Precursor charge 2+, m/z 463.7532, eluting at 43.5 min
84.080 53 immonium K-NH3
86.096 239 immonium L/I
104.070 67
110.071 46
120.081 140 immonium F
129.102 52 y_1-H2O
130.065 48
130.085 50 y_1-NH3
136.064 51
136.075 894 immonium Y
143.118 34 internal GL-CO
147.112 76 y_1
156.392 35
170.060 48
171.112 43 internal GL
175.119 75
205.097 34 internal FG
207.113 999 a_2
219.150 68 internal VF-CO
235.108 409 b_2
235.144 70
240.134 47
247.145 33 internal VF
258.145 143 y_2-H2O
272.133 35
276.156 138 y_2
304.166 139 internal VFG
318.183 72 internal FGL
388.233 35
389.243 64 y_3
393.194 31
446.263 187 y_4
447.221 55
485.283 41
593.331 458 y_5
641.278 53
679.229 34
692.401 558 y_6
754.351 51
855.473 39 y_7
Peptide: AYVFGLEK, 0.99
Modified residues: none
Molecular formula: C45H67N9O12
Intensity explained: 86%
Precursor neutral mass: 925.492 Da

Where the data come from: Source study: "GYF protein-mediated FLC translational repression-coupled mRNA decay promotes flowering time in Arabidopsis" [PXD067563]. The sample was sourced from Arabidopsis thaliana. The sample: material: seedlings; time: 1 week old; genotype: gyf-1 complemented with pGYF1-GYF1-GFP; treatment: GFP-Trap pull-down; extract: GFP-Trap immunoprecipitate, on-bead digest. Protein cleavage by trypsin. Instrument = Orbitrap Eclipse; fragmentation = HCD.